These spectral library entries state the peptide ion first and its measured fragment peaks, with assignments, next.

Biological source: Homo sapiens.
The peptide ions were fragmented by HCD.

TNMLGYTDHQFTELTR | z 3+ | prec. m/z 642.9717
136.075	19	Y immonium
147.112	11	?
153.066	4	?
157.133	8	?
170.092	30	?
171.076	7	?
175.118	11	y1
181.060	8	?
185.128	6	?
188.103	3	a2
193.097	9	?
198.087	6	b2-H2O
199.072	7	b2-NH3
201.123	2	?
216.097	92	b2
217.136	14	ML-CO internal
218.095	20	NM-CO internal
218.149	6	?
229.064	8	?
245.131	2	ML internal
246.090	34	NM internal
249.159	6	?
254.114	16	?
257.999	15	?
258.090	3	?
262.118	6	?
263.101	3	?
273.022	9	?
276.167	3	y2
302.117	6	?
305.182	8	?
317.127	19	?
319.143	3	a3
330.110	18	b3-NH3
347.138	28	b3
376.186	3	?
389.250	9	y3
415.200	6	?
430.210	6	?
442.275	3	?
458.135	7	?
468.245	9	?
485.237	2	?
496.201	3	?
516.267	17	y8^2+
518.292	7	y4
546.228	3	?
558.765	5	?
572.285	2	?
573.783	3	y9^2+
574.221	2	?
581.328	8	?
607.296	25	?
612.255	3	?
615.299	3	y10-H2O^2+
616.244	2	?
619.343	15	y5
624.308	14	y10^2+
625.247	13	?
627.277	2	?
628.338	3	?
633.258	2	?
633.751	3	?
634.255	25	?
648.291	11	?
687.179	5	?
697.312	3	?
702.281	3	?
703.298	3	?
705.835	16	y11^2+
706.334	16	y11^2+ iso1
714.233	3	?
718.381	3	?
725.338	10	y12-H2O^2+
725.836	18	y12-NH3^2+
734.343	100	y12^2+
743.367	10	?
766.408	26	y6
782.369	2	y13-NH3^2+
782.879	3	?
790.888	55	y13^2+
833.419	3	?
842.438	11	?
847.902	3	y14-NH3^2+
856.406	38	y14^2+
860.451	2	?
877.441	3	y7-NH3
894.461	22	y7
905.427	3	?
913.471	12	?
935.330	3	?
969.459	10	?
970.441	2	?
1009.411	3	?
1031.529	18	y8
1116.516	3	?
1146.549	9	y9
1247.602	8	y10
1295.588	2	?
1467.674	3	y12
Certainty: 0.99

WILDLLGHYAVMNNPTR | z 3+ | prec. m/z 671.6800
110.072	10	H immonium
117.057	4	?
120.081	8	?
129.102	4	?
130.065	9	?
132.081	30	?
136.075	28	Y immonium
141.101	5	?
143.117	5	LG-CO internal
144.081	7	?
145.669	4	?
147.112	4	?
159.080	5	?
159.091	42	W immonium
161.853	4	?
170.060	12	?
171.113	5	LG internal
175.119	22	y1
183.148	26	?
187.086	35	?
193.816	5	?
195.087	8	GH internal
197.683	4	?
200.143	26	?
201.124	7	LD-CO internal
210.128	8	?
211.143	5	?
216.113	12	?
227.153	25	?
229.120	6	LD internal
243.133	5	?
244.108	8	?
246.319	4	?
255.149	84	?
272.174	100	a2
283.143	5	?
284.007	5	?
284.196	7	LLG internal
300.169	23	b2
308.170	6	LGH internal
340.183	7	?
342.202	11	ILD internal
358.150	7	GHY internal
368.225	6	?
373.218	28	y3
385.255	48	a3
487.261	6	y4
498.335	6	?
511.254	11	?
601.304	11	y5
601.791	22	y10^2+
612.376	11	?
612.784	12	?
649.361	9	?
722.886	7	?
732.350	41	y6
741.421	10	?
800.908	6	y14^2+
812.421	11	?
831.417	27	y7
857.439	12	y15^2+
857.946	26	y15^2+ iso1
887.345	20	?
902.449	60	y8
904.470	26	?
913.968	9	y16^2+
988.457	8	?
1000.459	9	?
1065.514	53	y9
1098.480	9	?
1259.582	25	y11
1260.601	10	?
1525.154	8	?
1748.553	8	?
Certainty: 0.99

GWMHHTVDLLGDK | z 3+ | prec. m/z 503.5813
110.071	85	H immonium
119.049	9	?
120.081	49	?
129.102	51	y1-H2O
130.065	24	?
130.086	33	y1-NH3
132.081	100	?
132.101	29	?
136.075	80	?
141.102	9	?
147.112	37	y1
159.091	30	W immonium
166.061	10	?
170.059	11	?
173.128	15	TV-CO internal
175.119	31	?
187.086	40	?
197.128	8	?
199.086	11	?
201.123	24	TV internal
216.113	94	a2
225.123	11	?
226.119	8	?
229.117	12	DL internal
231.170	4	?
240.134	4	?
241.111	12	MH-CO internal
244.108	78	b2
244.129	4	y2-H2O
252.078	13	?
253.117	9	?
258.098	8	?
262.139	15	y2
269.106	71	MH internal
274.186	21	?
275.124	16	HH internal
286.138	8	LGD internal
288.202	4	?
304.157	8	?
319.160	42	y3
361.661	9	?
362.135	8	?
366.656	10	b6-H2O^2+
375.661	13	b6^2+
387.269	18	?
388.153	7	?
390.187	24	?
402.185	9	?
402.507	10	?
406.164	15	MHH internal
411.196	7	?
432.243	30	y4
441.522	10	?
478.901	7	?
479.229	10	?
482.707	22	b8^2+
488.243	10	?
489.199	8	?
490.262	12	y9-H2O^2+
494.873	4	?
497.238	7	?
497.576	13	precursor-H2O^3+
498.303	19	?
499.264	17	y9^2+
515.329	20	?
525.246	7	?
539.250	8	b9^2+
545.328	23	y5
545.741	4	?
550.291	7	?
551.258	8	?
552.244	10	?
558.798	18	y10-H2O^2+
559.291	8	?
567.798	23	y10^2+
590.260	7	?
602.758	10	?
603.259	11	?
616.305	4	?
621.274	4	a5
624.311	12	?
630.359	13	?
633.318	29	y11^2+
649.267	10	b5
651.295	8	?
660.354	48	y6
664.335	11	?
666.279	9	?
715.311	7	?
721.304	4	?
759.421	17	y7
765.347	10	?
779.362	42	?
793.413	8	?
860.469	18	y8
878.433	21	?
964.392	6	?
979.529	13	?
980.514	9	?
997.533	33	y9
Certainty: 0.99